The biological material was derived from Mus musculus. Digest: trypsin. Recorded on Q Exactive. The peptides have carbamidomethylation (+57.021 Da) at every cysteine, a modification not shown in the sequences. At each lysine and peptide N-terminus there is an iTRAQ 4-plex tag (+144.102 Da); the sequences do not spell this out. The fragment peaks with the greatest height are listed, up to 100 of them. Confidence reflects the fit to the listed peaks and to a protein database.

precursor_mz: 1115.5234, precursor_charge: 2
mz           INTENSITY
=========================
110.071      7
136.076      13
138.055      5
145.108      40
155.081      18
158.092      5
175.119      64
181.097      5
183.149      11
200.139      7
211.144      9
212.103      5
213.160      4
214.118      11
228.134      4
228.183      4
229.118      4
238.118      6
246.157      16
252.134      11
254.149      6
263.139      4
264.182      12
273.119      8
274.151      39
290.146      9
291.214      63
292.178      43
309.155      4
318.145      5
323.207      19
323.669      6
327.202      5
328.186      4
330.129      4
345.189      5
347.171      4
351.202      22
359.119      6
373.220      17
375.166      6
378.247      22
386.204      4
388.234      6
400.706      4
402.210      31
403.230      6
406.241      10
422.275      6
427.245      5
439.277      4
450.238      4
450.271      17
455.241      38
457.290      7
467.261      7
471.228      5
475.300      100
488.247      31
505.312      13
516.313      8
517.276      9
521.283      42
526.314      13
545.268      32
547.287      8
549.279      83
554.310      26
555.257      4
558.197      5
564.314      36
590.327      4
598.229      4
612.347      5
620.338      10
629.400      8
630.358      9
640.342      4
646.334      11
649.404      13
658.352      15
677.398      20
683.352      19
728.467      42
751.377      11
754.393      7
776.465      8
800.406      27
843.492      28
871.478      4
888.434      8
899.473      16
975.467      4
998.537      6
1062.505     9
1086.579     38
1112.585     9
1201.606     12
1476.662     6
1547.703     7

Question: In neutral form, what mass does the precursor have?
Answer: 2229.032 Da, the result of (m/z minus 1.00728) times 2.

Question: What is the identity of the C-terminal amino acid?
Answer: Arginine, i.e. R.

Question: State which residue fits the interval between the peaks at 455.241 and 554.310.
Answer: The peaks are 99.069 apart, matching valine (V) with residue mass 99.068.

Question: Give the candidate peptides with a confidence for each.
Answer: FYVEACDDGADDVLIIDR (confidence 0.99)

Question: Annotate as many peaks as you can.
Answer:
136.076: immonium Y
145.108: intact tag
158.092: y1-NH3
175.119: y1
264.182: a1
273.119: y2-NH3
290.146: y2
292.178: b1
328.186: internal-DVL
330.129: internal-DDV
359.119: internal-DDGA
386.204: y3-NH3
403.230: y3
427.245: a2
455.241: b2
516.313: y4
526.314: a3
554.310: b3
629.400: y5
683.352: b4
728.467: y6
754.393: b5
843.492: y7
1086.579: y10
1201.606: y11
1476.662: y13
1547.703: y14

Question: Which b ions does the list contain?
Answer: b1, b2, b3, b4 and b5.

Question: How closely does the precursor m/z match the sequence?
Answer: Against the calculated m/z of 1115.5264, the error is -2.6 ppm.

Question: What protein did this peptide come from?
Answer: Phosphatidylinositol-3-phosphatase SAC1 (Sacm1l, Q9EP69), residues 18 to 35.

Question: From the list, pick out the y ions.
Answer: y1, y2, y3, y4, y5, y6, y7, y10, y11, y13 and y14.